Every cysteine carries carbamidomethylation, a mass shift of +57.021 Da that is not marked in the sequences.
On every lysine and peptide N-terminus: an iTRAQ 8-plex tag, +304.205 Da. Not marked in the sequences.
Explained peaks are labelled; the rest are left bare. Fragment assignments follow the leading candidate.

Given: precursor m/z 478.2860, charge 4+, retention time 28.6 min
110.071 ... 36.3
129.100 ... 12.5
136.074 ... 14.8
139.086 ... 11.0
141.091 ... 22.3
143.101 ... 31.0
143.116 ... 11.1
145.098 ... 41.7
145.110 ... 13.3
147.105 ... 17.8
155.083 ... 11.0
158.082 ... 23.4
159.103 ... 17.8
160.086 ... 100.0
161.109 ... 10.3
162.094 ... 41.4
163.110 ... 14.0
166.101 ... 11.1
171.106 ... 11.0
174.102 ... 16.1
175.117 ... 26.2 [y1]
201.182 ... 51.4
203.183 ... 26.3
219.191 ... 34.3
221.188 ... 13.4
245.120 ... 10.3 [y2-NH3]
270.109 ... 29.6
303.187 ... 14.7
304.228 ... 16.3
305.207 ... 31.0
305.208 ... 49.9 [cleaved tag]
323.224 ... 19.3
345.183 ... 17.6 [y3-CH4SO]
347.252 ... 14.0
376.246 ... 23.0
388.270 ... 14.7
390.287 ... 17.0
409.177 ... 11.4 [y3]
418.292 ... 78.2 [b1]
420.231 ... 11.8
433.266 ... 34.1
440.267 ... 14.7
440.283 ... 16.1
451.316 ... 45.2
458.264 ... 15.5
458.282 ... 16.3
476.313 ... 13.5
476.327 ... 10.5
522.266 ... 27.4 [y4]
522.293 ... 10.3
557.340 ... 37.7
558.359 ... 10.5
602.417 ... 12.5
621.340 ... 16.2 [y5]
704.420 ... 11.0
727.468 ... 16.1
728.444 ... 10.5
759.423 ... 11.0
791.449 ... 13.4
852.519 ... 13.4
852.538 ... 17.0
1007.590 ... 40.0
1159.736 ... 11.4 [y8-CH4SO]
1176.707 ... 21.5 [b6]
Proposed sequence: LPGDKGLVLM(+15.99)SR
Probability correct: 90%
Theoretical neutral mass: 1909.1280 Da | Share of listed intensity explained: 19% | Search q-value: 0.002 | Species: Mus musculus

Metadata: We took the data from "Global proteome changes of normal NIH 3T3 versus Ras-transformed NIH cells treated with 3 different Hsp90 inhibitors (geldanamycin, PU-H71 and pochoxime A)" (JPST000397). The sample originates from Mus musculus. Sample conditions: material: cultured fibroblast cells; time: 24 h treatment; medium: DMEM with 10% fetal bovine serum; mixed in run: normal NIH-3T3 and Ras-transformed NIH-3T3 cells treated with vehicle (DMSO), geldanamycin, PU-H71 or pochoxime A. For digestion, trypsin was used. Acquired on TripleTOF 5600.